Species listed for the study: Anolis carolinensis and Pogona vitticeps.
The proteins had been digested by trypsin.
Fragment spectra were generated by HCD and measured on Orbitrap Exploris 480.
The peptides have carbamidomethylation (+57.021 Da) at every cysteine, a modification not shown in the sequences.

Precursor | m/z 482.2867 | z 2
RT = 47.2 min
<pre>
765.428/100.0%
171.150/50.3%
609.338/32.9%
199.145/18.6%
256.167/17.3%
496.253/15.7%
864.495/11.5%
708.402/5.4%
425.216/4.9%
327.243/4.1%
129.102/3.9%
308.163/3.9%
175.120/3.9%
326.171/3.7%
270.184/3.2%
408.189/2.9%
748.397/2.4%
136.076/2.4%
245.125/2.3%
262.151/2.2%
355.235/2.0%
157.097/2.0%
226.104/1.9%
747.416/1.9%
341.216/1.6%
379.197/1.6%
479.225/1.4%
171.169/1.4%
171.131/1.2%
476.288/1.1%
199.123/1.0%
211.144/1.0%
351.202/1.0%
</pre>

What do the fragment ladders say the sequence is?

Precursor: m/z 482.2867; charge: 2+; neutral mass: 962.559 Da.

Series: y; read from: C-terminus; start: water plus a proton (19.018):
y1 175.120: +156.102 = R
y2 262.151: +87.031 = S
y3 425.216: +163.065 = Y
y4 496.253: +71.037 = A
y5 609.338: +113.085 = L/I
y6 708.402: +99.064 = V
y7 765.428: +57.026 = G
y8 864.495: +99.067 = V
Going from the last y ion to the whole peptide (MH+): 99.07 = V

The b ladder begins at 1.007 (a proton) and is read from the N-terminus:
b2 199.145: +198.138 = possibly V + V
b3 256.167: +57.022 = G
b4 355.235: +99.068 = V

The spectrum matches VVGVLAYSR, whose calculated mass is 962.555 Da. Caveat: nothing in these steps tells L from I.

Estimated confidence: firm, 99%
Peak assignments: 129.102 internal-VG-CO; 136.076 immonium Y; 157.097 internal-VG; 171.150 a2+; 175.120 y1+; 199.145 b2+; 245.125 y2-NH3+; 256.167 b3+; 262.151 y2+; 270.184 internal-GVL; 327.243 a4+; 355.235 b4+; 408.189 y3-NH3+; 425.216 y3+; 479.225 y4-NH3+; 496.253 y4+; 609.338 y5+; 708.402 y6+; 747.416 y7-H2O+; 748.397 y7-NH3+; 765.428 y7+; 864.495 y8+